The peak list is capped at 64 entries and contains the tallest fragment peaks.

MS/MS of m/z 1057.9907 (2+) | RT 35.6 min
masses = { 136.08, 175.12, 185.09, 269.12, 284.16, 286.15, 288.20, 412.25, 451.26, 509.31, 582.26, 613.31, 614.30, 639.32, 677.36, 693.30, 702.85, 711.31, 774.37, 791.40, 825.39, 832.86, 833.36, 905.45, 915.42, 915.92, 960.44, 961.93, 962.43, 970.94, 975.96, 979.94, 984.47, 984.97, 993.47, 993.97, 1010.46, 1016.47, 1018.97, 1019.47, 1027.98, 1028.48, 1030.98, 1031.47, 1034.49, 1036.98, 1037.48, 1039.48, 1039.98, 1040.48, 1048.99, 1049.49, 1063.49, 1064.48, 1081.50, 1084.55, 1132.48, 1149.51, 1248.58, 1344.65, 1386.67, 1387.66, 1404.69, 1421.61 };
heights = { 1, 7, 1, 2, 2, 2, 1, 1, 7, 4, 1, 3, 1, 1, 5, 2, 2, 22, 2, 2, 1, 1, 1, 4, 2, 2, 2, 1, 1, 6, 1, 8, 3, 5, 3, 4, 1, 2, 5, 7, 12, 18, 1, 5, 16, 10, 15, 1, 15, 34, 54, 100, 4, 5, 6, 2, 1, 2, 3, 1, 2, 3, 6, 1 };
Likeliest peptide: ERYFDRVDENNPEYLR
Match confidence: 99%
Elemental formula: C92H135N27O31
Intensity explained: 66%
Bonds covered: 12 of 15
Species: Homo sapiens
Interpreted peaks:
* 175.12 = y1
* 288.20 = y2
* 451.26 = y3
* 677.36 = y5
* 791.40 = y6
* 905.45 = y7
* 1034.49 = y8
* 1149.51 = y9
* 1248.58 = y10
* 1404.69 = y11
* 702.85 = y11^2+
* 915.42 = y14^2+
* 993.47 = y15^2+
* 286.15 = b2
* 711.31 = b5
* 1081.50 = b8
* 832.86 = b13^2+
* 970.94 = b15^2+
* 774.37 = y6-NH3
* 1016.47 = y8-H2O
* 1132.48 = y9-NH3
* 1386.67 = y11-H2O
* 1387.66 = y11-NH3
* 984.47 = y15-H2O^2+
* 984.97 = y15-NH3^2+
* 269.12 = b2-NH3
* 693.30 = b5-H2O
* 1063.49 = b8-H2O
* 1064.48 = b8-NH3
* 1421.61 = b11-NH3
* 961.93 = b15-H2O^2+
* 962.43 = b15-NH3^2+
* 1048.99 = p-H2O^2+
* 1049.49 = p-NH3^2+
* 582.26 = internal RYFD
* 136.08 = immonium Y
* 833.36 = b13^2+ iso1
* 915.92 = y14^2+ iso1
* 993.97 = y15^2+ iso1

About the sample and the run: Species: Homo sapiens. The sample: strain: HEK293; material: cells; extract: total proteome; method: SILAC labelling; fraction: 13. Proteolysis: trypsin. Fragmented by HCD.